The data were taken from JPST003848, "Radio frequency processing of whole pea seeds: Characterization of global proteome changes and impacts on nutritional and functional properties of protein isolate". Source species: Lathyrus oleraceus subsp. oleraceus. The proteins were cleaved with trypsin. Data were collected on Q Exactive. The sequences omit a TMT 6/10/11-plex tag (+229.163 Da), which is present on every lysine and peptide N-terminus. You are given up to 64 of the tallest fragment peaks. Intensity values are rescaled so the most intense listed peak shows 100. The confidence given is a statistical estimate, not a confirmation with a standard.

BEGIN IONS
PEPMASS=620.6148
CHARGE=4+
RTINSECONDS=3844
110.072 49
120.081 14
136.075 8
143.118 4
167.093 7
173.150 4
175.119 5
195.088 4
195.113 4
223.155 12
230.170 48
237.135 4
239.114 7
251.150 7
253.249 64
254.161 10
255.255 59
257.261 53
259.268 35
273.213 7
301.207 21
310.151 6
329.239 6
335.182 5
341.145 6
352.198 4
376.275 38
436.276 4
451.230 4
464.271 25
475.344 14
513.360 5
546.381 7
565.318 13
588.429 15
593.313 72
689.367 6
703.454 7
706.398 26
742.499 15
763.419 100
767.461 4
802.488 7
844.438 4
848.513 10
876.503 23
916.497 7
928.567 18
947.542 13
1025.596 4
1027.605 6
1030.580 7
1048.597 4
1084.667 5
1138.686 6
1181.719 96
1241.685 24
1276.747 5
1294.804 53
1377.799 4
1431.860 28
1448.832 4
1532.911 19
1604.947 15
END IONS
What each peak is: 376.275 y1 +K | 475.344 y2 +V | 588.429 y3 +L | 703.454 y4 +D | 928.567 y6 +PQ | 1084.667 y7 +R | 1181.719 y8 +P | 1294.804 y9 +L | 1431.860 y10 +H | 1532.911 y11 +T | 301.207 b1 +A | 464.271 b2 +Y | 593.313 b3 +E | 706.398 b4 +L | 763.419 b5 +G | 876.503 b6 +L | 947.542 b7 +A | 1048.597 b8 +T | 1030.580 b8-H2O | 273.213 a1 | 436.276 a2 | 565.318 a3 | 848.513 a6 | 223.155 internal HL-CO | 239.114 internal TH | 251.150 internal HL | 254.161 internal PR | 310.151 internal ATH | 341.145 internal PQD | 352.198 internal THL | 110.072 imm(H) | 136.075 imm(Y) | 230.170 intact tag
Top candidate: AYELGLATHLPRPQDLVK
Probability correct: 99%
Modifications: only the fixed ones | Calculated monoisotopic mass: 2478.4364 Da | From protein: Malic enzyme (KIW84_070459, A0A9D4ZTM9) | Location: 587-604 | Species: Pisum sativum | Stretches of unproven order: P13-Q14